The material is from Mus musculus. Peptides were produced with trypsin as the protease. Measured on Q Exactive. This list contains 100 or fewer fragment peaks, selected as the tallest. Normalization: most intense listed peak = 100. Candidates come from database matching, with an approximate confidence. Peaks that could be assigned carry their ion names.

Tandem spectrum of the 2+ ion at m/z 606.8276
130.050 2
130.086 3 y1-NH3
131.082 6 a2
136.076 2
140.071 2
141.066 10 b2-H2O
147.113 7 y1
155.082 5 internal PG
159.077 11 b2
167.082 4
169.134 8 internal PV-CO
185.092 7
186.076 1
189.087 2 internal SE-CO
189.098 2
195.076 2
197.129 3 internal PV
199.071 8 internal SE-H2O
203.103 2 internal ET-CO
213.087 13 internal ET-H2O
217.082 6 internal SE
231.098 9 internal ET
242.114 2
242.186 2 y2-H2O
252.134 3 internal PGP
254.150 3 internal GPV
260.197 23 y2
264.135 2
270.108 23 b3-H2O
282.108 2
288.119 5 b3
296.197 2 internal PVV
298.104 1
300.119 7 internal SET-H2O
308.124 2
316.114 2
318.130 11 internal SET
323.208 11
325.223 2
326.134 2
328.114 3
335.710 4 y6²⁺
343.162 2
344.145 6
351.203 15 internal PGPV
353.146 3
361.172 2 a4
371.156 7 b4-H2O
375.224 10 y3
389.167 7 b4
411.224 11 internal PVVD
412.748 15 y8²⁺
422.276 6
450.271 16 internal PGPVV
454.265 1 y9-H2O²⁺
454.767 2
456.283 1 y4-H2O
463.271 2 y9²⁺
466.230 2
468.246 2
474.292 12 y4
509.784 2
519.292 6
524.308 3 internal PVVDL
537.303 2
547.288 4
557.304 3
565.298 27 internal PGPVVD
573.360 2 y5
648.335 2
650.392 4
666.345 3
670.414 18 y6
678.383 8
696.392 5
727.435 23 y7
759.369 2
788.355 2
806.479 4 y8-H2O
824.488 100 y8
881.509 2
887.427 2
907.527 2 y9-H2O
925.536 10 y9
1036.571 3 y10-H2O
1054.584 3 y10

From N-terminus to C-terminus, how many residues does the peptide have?
Length: 12 residues.

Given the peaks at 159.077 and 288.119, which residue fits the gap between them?
For a gap of 129.042, the match is glutamate (E), with residue mass 129.043.

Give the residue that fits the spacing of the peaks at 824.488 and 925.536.
Subtraction gives 101.048, which matches the residue mass of threonine (T) (101.048).

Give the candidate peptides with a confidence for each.
ASETPGPVVDLK 99%

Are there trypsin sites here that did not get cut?
No site was missed.

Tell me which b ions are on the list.
b2, b3 and b4.

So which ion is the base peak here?
It is y8 at m/z 824.488: the last 8 residues (PGPVVDLK), charge 1+.